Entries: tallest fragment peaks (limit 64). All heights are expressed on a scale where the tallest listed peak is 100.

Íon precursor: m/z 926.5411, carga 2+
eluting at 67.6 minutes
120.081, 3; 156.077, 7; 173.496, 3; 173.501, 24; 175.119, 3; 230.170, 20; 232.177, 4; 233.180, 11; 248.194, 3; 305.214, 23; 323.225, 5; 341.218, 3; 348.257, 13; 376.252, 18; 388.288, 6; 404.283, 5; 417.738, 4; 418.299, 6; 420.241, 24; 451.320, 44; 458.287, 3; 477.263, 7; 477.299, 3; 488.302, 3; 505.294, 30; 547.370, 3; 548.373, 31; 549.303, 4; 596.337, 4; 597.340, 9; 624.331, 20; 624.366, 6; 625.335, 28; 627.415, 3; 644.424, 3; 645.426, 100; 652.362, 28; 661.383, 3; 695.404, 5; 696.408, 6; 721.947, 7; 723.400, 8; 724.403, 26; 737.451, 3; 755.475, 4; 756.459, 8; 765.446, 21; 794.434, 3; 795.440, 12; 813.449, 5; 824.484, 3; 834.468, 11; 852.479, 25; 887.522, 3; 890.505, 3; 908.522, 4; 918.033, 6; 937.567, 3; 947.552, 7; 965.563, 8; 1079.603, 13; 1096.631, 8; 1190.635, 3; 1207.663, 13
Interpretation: (+304.21)-AEFLSLNQPPK(+304.21)
ID confidence: 99%
Other possibilities: n/a
Mods: a TMTpro tag on the N-terminus and a TMTpro tag on K11; Chemical formula: C73[13C]14H140N16[15N]4O23; Calculated monoisotopic mass: 1851.0751 Da; Matched intensity: 59%; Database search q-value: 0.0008; Order not fixed by the main ion series: none
Explained peaks: 451.32: y1, 548.37: y2, 645.43: y3, 887.52: y5, 376.25: b1, 505.29: b2, 652.36: b3, 765.45: b4, 852.48: b5, 965.56: b6, 1079.60: b7, 1207.66: b8, 627.42: y3-18, 755.48: y4-18, 756.46: y4-17, 834.47: b5-18, 947.55: b6-18, 1190.64: b8-17, 348.26: a1, 477.30: a2, 624.37: a3, 737.45: a4, 824.48: a5, 937.57: a6, 918.03: p-17^2+, 120.08: immonium F, 305.21: intact tag

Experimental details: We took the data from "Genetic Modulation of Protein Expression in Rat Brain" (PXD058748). Source species: Rattus norvegicus. Sample details: material: whole brain. For digestion, trypsin was used. Data were collected with HCD fragmentation on Orbitrap Fusion.